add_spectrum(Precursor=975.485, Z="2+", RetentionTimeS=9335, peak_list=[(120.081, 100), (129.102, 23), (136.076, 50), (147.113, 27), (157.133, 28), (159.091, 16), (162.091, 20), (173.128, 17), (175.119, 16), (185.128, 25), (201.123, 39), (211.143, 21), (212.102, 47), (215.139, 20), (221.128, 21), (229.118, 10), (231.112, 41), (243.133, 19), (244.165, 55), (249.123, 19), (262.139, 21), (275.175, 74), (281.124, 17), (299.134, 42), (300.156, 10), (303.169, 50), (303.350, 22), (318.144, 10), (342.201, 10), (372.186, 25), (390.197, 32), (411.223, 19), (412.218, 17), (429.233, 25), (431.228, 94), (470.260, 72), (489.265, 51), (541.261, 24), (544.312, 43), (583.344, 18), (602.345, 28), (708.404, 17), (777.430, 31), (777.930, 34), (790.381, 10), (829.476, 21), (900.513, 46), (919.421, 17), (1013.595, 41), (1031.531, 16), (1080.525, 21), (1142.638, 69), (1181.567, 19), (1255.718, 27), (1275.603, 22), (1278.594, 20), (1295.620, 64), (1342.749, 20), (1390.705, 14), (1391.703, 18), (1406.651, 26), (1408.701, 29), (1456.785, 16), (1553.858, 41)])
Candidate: [Delta:H(2)C(2)]-IYQLMDEVDAYIPEPK (high, 90%)
PTMs: an acetaldehyde adduct on the N-terminus; Calculated mass: 1948.9492 Da; Bond coverage: 10 of 15; Precursor neutral mass: 1948.955 Da; Residues whose order the peaks leave open: I1-Y2, V8-Y11, P13-E14
Annotated peaks:
ion	m/z
y1 +K	147.113
y2 +P	244.165
y4 +PE	470.260
y5 +I	583.344
y9	1031.531
y11 +DE	1275.603
y12 +M	1406.651
b2 +[Delta:H(2)C(2)]-IY	303.169
b3 +Q	431.228
b4 +L	544.312
b6 +MD	790.381
b7 +E	919.421
y1-H2O	129.102
a2	275.175
immonium Y	136.076

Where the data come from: Sample details: organism: microbial mat metagenome (Epsilon- and Gammaproteobacteria); material: filamentous microbial biofilm; setting: shallow-water marine gas vent, about 3 m depth; extract: total protein, Laemmli buffer and urea, in-gel trypsin digest; method: label-free nanoLC-MS/MS, C18, Q Exactive HF, data-dependent acquisition. Protein cleavage by trypsin.